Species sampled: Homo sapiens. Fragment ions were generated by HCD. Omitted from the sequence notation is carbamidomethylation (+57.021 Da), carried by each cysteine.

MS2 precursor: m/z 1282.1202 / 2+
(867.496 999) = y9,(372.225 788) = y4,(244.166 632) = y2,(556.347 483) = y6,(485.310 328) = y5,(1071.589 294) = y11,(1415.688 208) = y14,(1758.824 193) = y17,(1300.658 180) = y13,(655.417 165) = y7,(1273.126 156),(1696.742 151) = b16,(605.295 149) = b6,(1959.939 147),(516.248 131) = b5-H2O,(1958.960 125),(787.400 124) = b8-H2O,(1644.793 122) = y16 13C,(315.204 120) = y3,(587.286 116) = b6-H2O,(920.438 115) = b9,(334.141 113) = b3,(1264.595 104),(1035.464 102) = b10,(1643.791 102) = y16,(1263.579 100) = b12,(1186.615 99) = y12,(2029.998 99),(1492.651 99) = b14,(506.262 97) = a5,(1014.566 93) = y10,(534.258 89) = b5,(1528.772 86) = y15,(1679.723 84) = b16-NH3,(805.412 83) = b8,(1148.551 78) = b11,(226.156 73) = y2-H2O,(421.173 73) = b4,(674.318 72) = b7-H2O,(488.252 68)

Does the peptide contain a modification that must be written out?
Negative.

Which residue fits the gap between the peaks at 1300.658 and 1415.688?
With a residue mass of 115.027, aspartate (D) matches the gap of 115.030.

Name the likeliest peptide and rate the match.
FGESIASLDDLDNDGFPDVAIGAPK
Conf.: firm, 99%
Close rivals: -

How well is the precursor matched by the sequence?
The deviation from the calculated m/z of 1282.1136 is +5.2 ppm.

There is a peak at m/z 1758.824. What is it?
Peak m/z 1758.824 -> y17: the last 17 residues (DDLDNDGFPDVAIGAPK), charge 1+.

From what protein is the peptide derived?
Integrin alpha-9 (ITGA9, Q13797), residues 364 to 388.

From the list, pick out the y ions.
y2, y3, y4, y5, y6, y7, y9, y10, y11, y12, y13, y14, y15, y16 and y17.